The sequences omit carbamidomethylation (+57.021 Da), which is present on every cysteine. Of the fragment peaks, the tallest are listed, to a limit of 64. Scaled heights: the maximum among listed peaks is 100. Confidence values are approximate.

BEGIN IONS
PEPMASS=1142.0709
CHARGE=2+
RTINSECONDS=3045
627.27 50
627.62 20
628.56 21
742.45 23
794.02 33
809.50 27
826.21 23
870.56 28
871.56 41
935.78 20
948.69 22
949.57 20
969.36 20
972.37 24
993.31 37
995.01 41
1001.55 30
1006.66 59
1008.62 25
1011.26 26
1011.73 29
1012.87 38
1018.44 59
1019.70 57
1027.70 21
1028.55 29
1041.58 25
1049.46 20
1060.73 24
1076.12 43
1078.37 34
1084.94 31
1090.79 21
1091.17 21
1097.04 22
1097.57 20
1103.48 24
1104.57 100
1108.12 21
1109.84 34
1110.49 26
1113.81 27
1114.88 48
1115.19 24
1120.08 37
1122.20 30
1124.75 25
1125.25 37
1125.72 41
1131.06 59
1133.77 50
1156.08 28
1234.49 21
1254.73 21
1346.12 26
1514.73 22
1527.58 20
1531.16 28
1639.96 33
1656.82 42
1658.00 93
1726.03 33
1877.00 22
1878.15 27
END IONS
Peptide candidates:
#1 IINSDNVQEAARETDGYFIK 90%
Formula: C99H155N27O35; Monoisotopic mass: 2282.1179 Da; Precursor error: +4.1 ppm; Share of listed intensity explained: 11%; Bonds covered: 5 of 19; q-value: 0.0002; Order not shown by the fragments: I1-V7, Q8-R12, E13-T14, G16-Y17, F18-K20
Peak assignments:
m/z 627.27: y(5)
m/z 742.45: y(6)
m/z 972.37: y(8)
m/z 1110.49: y(9)-H2O
m/z 1527.58: y(13)
m/z 1656.82: b(15)
m/z 1877.00: b(17)
m/z 1878.15: b(17) isotope

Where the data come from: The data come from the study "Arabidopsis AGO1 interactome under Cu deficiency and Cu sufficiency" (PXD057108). Taxon: Arabidopsis thaliana. The proteins had been digested by trypsin. Precursors were fragmented using CID; instrument: Orbitrap Fusion. The fragment scans are low resolution (about ±0.5 m/z).